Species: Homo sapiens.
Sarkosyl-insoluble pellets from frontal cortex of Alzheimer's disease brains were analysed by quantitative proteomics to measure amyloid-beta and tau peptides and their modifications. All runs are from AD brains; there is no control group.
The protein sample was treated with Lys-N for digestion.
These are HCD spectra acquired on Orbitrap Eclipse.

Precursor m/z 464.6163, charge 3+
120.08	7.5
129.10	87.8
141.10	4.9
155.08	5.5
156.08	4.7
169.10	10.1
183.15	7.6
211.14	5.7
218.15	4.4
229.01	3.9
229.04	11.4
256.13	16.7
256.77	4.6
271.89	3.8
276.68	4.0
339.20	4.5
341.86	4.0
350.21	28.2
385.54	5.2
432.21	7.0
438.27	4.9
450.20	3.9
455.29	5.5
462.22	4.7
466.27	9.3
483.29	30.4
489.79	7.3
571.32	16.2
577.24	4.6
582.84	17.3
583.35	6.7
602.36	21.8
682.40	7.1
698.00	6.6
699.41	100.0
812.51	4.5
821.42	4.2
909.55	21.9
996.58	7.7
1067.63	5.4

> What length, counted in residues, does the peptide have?
Peptide length = 13 residues.

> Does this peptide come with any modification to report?
Modifications to report: none.

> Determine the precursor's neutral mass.
Computed: 1390.827 Da. Method: (m/z − 1.00728) × 3.

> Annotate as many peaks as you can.
y5	602.36
y6	699.41
y6²⁺	350.21
y7	812.51
y8	909.55
y9	996.58
y10	1067.63
y11²⁺	582.84
b5	483.29
y1-H2O	129.10
y9-H2O²⁺	489.79
b2-NH3	211.14
b5-NH3	466.27
internal PA-CO	141.10
internal PG	155.08
internal PA	169.10
internal PAS	256.13

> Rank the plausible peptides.
KVPASPLPGLERK (confidence 99%)